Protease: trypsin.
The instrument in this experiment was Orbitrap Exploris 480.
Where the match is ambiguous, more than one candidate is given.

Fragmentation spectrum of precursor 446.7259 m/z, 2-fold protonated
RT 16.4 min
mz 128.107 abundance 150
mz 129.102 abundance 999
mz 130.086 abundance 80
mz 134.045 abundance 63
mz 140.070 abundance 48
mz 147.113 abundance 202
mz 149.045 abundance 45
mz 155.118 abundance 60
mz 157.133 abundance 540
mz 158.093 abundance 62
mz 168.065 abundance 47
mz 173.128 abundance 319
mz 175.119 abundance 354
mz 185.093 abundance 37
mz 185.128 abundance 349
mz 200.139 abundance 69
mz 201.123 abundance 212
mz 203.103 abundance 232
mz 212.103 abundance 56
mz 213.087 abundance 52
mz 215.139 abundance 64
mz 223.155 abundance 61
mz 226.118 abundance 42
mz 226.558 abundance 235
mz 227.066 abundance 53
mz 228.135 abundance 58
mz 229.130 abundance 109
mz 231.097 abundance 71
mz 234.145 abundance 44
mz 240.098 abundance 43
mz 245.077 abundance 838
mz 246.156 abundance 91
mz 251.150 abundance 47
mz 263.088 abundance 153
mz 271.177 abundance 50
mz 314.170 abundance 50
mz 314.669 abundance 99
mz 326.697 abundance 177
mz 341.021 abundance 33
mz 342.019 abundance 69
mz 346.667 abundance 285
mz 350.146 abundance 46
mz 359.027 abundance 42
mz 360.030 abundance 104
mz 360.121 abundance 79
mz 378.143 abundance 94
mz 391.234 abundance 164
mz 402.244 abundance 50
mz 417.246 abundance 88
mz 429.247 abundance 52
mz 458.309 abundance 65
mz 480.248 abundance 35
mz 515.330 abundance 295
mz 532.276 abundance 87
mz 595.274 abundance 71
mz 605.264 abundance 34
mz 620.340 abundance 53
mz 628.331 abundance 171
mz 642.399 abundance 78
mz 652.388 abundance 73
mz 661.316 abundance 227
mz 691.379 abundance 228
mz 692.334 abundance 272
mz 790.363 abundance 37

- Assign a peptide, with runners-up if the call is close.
  VTPDM(+15.99)VSK (confidence 98%)

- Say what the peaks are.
  * 129.10 = y1-18
* 130.09 = y1-17
* 147.11 = y1
* 173.13 = a2
* 201.12 = b2
* 234.15 = y2
* 314.67 = y6-64^2
* 346.67 = y6^2
* 480.25 = y4
* 595.27 = y5
* 628.33 = y6-64
* 692.33 = y6

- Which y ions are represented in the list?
  y1, y2, y4, y5 and y6.

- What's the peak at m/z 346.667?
  mz=346.667; ion=y6^2; description=the last 6 residues (PDMVSK), charge 2+

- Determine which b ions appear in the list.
  b2.